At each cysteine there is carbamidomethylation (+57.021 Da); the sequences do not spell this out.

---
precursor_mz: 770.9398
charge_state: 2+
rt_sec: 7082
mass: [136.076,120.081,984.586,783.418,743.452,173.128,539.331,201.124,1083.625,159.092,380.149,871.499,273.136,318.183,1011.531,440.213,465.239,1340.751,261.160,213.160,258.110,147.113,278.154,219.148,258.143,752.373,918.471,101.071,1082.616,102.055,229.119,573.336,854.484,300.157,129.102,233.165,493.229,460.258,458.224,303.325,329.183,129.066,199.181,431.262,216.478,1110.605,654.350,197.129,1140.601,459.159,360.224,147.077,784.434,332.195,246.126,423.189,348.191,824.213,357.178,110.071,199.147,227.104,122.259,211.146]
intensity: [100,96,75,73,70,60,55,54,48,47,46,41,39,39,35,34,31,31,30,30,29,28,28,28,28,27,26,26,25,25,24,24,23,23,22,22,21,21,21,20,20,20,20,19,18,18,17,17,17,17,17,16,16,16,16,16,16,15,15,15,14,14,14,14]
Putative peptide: SIGAEVLQGLLQGGAK [secure, 99%]
Mods: none | Formula: C67H117N19O22 | Precursor error: +1.9 ppm | Share of listed intensity explained: 36% | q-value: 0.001
Peak identities:
101.071	imm(Q)
102.055	imm(E)
129.102	y_1-H2O+
147.113	y_1+
173.128	a_2+
201.124	b_2+
258.110	int. GAE
258.143	b_3+
300.157	int. AEV
329.183	b_4+
332.195	y_4+
357.178	int. GAEV
440.213	b_5-H2O+
458.224	b_5+
460.258	y_5+
573.336	y_6+
743.452	y_8+
854.484	y_9-NH3+
871.499	y_9+
984.586	y_10+
1340.751	y_14+

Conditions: The enzyme used for digestion was trypsin. Fragmented using HCD.